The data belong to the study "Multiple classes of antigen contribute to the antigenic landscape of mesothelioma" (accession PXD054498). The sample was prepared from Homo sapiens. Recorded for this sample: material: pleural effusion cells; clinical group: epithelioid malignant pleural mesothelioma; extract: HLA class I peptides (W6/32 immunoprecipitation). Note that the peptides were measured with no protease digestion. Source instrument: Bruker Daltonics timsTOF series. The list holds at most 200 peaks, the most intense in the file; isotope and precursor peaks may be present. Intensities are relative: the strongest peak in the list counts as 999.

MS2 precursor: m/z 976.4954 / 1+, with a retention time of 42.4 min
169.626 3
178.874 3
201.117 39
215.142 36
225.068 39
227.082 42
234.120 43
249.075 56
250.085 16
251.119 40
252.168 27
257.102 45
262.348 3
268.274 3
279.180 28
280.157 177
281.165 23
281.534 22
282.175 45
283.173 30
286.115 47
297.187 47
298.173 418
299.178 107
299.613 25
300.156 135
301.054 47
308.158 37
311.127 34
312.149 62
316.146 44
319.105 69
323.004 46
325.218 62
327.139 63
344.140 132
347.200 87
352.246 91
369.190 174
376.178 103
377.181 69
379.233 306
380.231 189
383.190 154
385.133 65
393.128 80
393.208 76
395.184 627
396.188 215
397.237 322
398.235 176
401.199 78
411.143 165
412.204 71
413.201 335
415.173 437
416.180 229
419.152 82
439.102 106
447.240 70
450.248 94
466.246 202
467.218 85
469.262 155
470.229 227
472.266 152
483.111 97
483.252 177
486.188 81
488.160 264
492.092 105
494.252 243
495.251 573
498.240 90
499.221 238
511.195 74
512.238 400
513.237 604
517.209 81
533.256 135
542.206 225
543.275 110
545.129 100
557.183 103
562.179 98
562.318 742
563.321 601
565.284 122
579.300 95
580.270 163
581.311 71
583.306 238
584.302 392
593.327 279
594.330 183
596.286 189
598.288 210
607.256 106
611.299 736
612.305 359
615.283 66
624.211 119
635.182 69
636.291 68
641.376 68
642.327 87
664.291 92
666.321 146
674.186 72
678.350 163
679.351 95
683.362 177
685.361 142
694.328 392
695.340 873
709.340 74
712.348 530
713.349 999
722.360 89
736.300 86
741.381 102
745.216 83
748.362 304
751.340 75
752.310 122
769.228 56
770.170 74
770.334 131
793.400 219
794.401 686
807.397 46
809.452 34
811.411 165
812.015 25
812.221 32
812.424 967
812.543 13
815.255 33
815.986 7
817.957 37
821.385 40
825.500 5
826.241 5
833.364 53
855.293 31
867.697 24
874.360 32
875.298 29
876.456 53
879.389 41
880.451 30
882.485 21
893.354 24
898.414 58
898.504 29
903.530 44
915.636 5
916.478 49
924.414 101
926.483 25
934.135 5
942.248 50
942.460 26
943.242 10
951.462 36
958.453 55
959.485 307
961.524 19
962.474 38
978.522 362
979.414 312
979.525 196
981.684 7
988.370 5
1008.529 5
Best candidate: AEVDPVTVF, firm, 99%
Monoisotopic mass: 975.4913 Da
Precursor error: -3.3 ppm
Share of listed intensity explained: 19%
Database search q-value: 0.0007
From protein: Heat shock protein beta-8 (HSPB8, Q9UJY1)
Position in protein: 147-155
Species: Homo sapiens
Measured neutral mass: 975.488 Da
Order not shown by the fragments: A1-V3
Labelled peaks: 300.156 [b3], 415.173 [b4], 416.180 [b4 M+1], 512.238 [b5], 562.318 [y5], 583.306 [a6], 611.299 [b6], 612.305 [b6 M+1], 694.328 [b7-18], 712.348 [b7], 793.400 [b8-18], 811.411 [b8], 959.485 [precursor-17]